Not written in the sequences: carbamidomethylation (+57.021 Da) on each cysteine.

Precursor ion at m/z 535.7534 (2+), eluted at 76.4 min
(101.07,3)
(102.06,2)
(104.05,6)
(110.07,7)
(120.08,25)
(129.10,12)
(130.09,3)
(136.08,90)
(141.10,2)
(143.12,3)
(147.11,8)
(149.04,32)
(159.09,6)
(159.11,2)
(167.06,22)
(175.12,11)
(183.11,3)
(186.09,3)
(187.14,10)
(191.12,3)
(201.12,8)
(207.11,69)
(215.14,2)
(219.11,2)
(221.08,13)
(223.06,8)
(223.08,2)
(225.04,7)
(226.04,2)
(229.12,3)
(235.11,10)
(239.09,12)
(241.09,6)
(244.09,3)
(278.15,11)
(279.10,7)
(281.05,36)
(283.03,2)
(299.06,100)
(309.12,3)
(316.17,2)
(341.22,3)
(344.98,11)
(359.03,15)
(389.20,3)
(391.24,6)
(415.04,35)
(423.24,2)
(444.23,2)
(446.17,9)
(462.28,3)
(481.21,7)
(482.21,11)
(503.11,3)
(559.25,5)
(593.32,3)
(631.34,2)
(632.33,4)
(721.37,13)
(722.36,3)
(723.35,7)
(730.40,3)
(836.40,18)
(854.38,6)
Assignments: M immonium at 104.05; y_1-H2O at 129.10; y_1-NH3 at 130.09; Y immonium at 136.08; y_1 at 147.11; a_2 at 207.11; b_2 at 235.11; int. DGA at 244.09; y_2 at 278.15; int. MAL at 316.17; y_3 at 391.24; y_4 at 462.28; y_5 at 593.32; y_7 at 721.37; y_8 at 836.40
First choice: AYDGAMALMK, 95%
Formula: C46H75N11O14S2
Monoisotopic mass: 1069.4936 Da
Intensity explained: 35%
Bonds covered: 7 of 9
Neutral mass: 1069.492 Da

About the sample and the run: Protease for the digest: trypsin. Data were collected with HCD fragmentation on Q Exactive HF.